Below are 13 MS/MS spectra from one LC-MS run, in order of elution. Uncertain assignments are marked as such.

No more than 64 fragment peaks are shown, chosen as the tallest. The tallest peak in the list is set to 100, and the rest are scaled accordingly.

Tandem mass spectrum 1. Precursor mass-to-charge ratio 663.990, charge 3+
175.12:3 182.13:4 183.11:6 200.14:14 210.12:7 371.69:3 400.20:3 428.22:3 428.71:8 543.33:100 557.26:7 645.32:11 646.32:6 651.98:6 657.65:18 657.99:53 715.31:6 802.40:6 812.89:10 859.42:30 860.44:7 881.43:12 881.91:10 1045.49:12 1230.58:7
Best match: QVHSVAHGGAGEGGSDPSIAR with an M+1 precursor - good
Assignments:
* 175.12 = y(1)
* 543.33 = y(5)
* 802.40 = y(8)
* 859.42 = y(9)
* 1045.49 = y(11)
* 1230.58 = y(14)
* 812.89 = y(18)++
* 881.43 = y(19)++
* 210.12 = b(2)-H2O
* 371.69 = b(7)-NH3++
* 400.20 = b(8)-NH3++
* 428.22 = b(9)-H2O++
* 428.71 = b(9)-NH3++
* 557.26 = b(12)-NH3++
* 715.31 = b(16)-NH3++
* 200.14 = a(2)
* 657.65 = p-H2O+++
* 657.99 = p-NH3+++

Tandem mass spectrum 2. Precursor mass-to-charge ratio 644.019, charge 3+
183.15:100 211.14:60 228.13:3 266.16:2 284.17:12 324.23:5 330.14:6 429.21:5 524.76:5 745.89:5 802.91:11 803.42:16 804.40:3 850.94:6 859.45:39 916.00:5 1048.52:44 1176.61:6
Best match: PIINSQVKPFNATAYHK with an M+2 precursor - firm
Assignments:
* 284.17 = y(2)
* 804.40 = y(7)
* 1048.52 = y(9)
* 524.76 = y(9)++
* 1176.61 = y(10)
* 745.89 = y(13)++
* 802.91 = y(14)++
* 859.45 = y(15)++
* 916.00 = y(16)++
* 211.14 = b(2)
* 324.23 = b(3)
* 266.16 = y(2)-H2O
* 850.94 = y(15)-NH3++
* 183.15 = a(2)
* 228.13 = IN internal
* 330.14 = NSQ internal
* 429.21 = NSQV internal
* 803.42 = y(14)++ 13C

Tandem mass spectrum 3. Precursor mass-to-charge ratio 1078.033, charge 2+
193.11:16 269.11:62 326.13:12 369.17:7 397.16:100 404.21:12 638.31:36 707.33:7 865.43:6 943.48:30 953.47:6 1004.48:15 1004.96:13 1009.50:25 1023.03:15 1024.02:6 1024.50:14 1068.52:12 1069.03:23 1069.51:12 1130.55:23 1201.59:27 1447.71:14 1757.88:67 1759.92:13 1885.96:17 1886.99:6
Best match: HMGAPNVFVAHQGGISFGAEK with an M+1 precursor - firm
Assignments:
* 404.21 = y(4)
* 638.31 = y(6)
* 865.43 = y(9)
* 1130.55 = y(11)
* 1201.59 = y(12)
* 1447.71 = y(14)
* 1757.88 = y(17)
* 1885.96 = y(19)
* 943.48 = y(19)++
* 269.11 = b(2)
* 326.13 = b(3)
* 397.16 = b(4)
* 707.33 = b(7)
* 953.47 = b(9)
* 1024.50 = b(10)
* 1004.48 = b(20)++
* 369.17 = a(4)
* 1068.52 = p-H2O++
* 1069.03 = p-NH3++

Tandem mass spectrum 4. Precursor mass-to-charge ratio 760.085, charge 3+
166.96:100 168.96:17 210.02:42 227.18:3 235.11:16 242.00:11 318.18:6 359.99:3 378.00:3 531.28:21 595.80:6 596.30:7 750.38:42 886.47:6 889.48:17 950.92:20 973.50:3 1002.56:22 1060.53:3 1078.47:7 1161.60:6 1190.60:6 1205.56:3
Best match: RALLSQGYIITSSGANQVVGNK with an M+2 precursor - good
Assignments:
* 318.18 = y(3)
* 886.47 = y(9)
* 973.50 = y(10)
* 1060.53 = y(11)
* 1161.60 = y(12)
* 889.48 = b(8)
* 1002.56 = b(9)

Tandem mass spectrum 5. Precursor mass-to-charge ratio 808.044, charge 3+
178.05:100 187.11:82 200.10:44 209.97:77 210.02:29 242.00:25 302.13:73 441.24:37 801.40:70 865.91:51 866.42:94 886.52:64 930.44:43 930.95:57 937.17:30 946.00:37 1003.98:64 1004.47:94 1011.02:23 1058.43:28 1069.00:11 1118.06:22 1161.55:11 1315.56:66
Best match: VGEEFEEGLSHFDFSAAHTRR with an M+1 precursor - good
Assignments:
* 801.40 = y(14)++
* 865.91 = y(15)++
* 930.44 = y(16)++
* 1003.98 = y(17)++
* 1161.55 = y(20)++
* 930.95 = y(16)++ 13C
* 1004.47 = y(17)++ 13C

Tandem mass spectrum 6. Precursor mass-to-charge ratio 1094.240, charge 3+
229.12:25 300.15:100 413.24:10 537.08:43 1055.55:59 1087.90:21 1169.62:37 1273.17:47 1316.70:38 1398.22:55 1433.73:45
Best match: DLALAYSPGVAEPVREIGRDPELAYQYTGK with an M+2 precursor - tentative
Assignments:
* 1273.17 = y(23)++
* 1316.70 = y(24)++
* 1398.22 = y(25)++
* 1433.73 = y(26)++
* 229.12 = b(2)
* 300.15 = b(3)
* 413.24 = b(4)
* 1055.55 = b(20)++
* 1087.90 = p-NH3+++

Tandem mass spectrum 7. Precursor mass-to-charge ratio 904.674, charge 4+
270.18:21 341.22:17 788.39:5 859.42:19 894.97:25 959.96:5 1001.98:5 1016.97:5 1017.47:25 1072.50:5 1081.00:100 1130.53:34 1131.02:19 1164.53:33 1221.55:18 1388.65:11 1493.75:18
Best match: NLLDGTFSGSSFQVGANSNESISFGMKDVSATSMK with an M+2 precursor - tentative; else NLLDGTFSGSSFQVGANSNESISFGMKDVSATAM[Oxidation]K with an M+2 precursor - speculative
The fragments do not clearly separate these candidates.
Assignments (top candidate):
* 1388.65 = y(13)
* 859.42 = y(16)++
* 959.96 = y(18)++
* 1016.97 = y(19)++
* 1081.00 = y(21)++
* 1130.53 = y(22)++
* 341.22 = b(3)
* 1072.50 = y(21)-NH3++
* 1017.47 = y(19)++ 13C

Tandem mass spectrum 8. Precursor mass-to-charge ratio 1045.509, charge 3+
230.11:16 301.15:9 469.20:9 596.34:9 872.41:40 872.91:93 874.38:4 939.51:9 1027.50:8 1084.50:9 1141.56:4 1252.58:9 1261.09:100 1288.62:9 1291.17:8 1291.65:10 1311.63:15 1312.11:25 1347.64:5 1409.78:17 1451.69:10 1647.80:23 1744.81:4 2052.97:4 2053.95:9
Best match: LVTQATPQQN[Deamidated]GSFNPVYFSDQFVFRDK - fair; else LVTQATPQQNGSFN[Deamidated]PVYFSDQFVFRDK - speculative
The peaks do not settle the modification site.
Assignments (top candidate):
* 939.51 = y(7)
* 1141.56 = y(9)
* 1288.62 = y(10)
* 1451.69 = y(11)
* 1647.80 = y(13)
* 2052.97 = y(17)
* 1084.50 = y(18)++
* 1261.09 = y(21)++
* 1311.63 = y(22)++
* 1744.81 = y(14)-NH3
* 872.91 = y(14)-NH3++
* 1252.58 = y(21)-NH3++
* 596.34 = b(6)-H2O
* 230.11 = TQ internal
* 469.20 = PQQN[Deamidated] internal

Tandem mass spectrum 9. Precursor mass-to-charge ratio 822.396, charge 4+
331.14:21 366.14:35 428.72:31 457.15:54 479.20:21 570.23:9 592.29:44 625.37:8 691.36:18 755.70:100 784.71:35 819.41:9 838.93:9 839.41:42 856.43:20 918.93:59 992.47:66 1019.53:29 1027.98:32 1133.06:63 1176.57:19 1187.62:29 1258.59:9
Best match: EQC[Carbamidomethyl]GLLAYSPLAFGMLSGKYEN[Deamidated]GARPDNAR - tentative
Assignments:
* 856.43 = y(8)
* 428.72 = y(8)++
* 918.93 = y(17)++
* 992.47 = y(18)++
* 1027.98 = y(19)++
* 1133.06 = y(21)++
* 755.70 = y(21)+++
* 1176.57 = y(22)++
* 784.71 = y(22)+++
* 839.41 = y(8)-NH3
* 457.15 = b(4)-H2O
* 570.23 = b(5)-H2O
* 331.14 = C[Carbamidomethyl]GL internal

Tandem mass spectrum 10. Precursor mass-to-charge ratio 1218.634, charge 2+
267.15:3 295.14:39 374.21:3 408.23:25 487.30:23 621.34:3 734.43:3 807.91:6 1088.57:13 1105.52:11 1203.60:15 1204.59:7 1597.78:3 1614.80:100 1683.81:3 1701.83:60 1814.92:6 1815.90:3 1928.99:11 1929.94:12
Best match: FFIVNLSPNSLDTGNTLDLAQR with an M+1 precursor - good
Assignments:
* 374.21 = y(3)
* 487.30 = y(4)
* 1088.57 = y(10)
* 1203.60 = y(11)
* 1614.80 = y(15)
* 807.91 = y(15)++
* 1701.83 = y(16)
* 1814.92 = y(17)
* 1928.99 = y(18)
* 295.14 = b(2)
* 408.23 = b(3)
* 621.34 = b(5)
* 734.43 = b(6)
* 1597.78 = y(15)-NH3
* 1683.81 = y(16)-H2O
* 1815.90 = b(17)-H2O
* 267.15 = a(2)

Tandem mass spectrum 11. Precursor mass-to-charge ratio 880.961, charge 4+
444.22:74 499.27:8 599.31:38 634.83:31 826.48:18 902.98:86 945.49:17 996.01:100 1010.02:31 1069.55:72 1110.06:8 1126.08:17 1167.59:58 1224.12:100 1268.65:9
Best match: RLATLEQQGAEALFGEPALQLEDLLRPDPDGR with an M+2 precursor - tentative
Assignments:
* 444.22 = y(4)
* 902.98 = y(16)++
* 996.01 = y(18)++
* 1069.55 = y(19)++
* 1126.08 = y(20)++
* 499.27 = b(9)++
* 599.31 = b(11)++
* 1268.65 = b(12)
* 634.83 = b(12)++

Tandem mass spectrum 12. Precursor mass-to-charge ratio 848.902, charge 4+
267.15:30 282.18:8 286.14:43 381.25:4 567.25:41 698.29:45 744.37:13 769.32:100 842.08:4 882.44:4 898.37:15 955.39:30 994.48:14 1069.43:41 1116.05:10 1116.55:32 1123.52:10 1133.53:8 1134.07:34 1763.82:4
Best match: VLDGYDSLM[Oxidation]TTNLLHGFLWQNGEAMNYDR with an M+3 precursor - tentative
Assignments:
* 567.25 = y(4)
* 698.29 = y(5)
* 769.32 = y(6)
* 898.37 = y(7)
* 955.39 = y(8)
* 1069.43 = y(9)
* 286.14 = LDG internal

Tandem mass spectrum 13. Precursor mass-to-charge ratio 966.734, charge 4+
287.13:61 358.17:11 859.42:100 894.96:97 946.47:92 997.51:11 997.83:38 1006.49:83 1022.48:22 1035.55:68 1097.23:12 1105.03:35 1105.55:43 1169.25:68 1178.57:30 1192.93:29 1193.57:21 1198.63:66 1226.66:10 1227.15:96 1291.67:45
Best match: TGQASEANIGC[Carbamidomethyl]MLGSLLVRDPKDTLEVFGGDDLNLR with an M+2 precursor - tentative; else TGQASEANVGC[Carbamidomethyl]M[Oxidation]LGSLLVRDPKDTLEVFGGDDLNLR - speculative
The fragments do not clearly separate these candidates.
Assignments (top candidate):
* 859.42 = y(8)
* 1006.49 = y(9)
* 1105.55 = y(10)
* 894.96 = y(16)++
* 997.51 = y(27)+++
* 287.13 = b(3)
* 358.17 = b(4)
* 997.83 = y(27)+++ 13C

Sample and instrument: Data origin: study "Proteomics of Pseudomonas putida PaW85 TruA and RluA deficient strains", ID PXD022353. The sample is from Pseudomonas putida KT2440. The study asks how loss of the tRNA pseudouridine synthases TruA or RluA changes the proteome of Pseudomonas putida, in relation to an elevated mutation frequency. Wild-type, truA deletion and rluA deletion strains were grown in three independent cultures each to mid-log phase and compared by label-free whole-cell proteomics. Recorded for this sample: strain: PaW85 (KT2440 isogenic); material: whole cells; genotype: wild type; medium: M9 glucose + casamino acids; time: mid-log phase. Cleaved with trypsin. Instrument of acquisition: LTQ Orbitrap XL.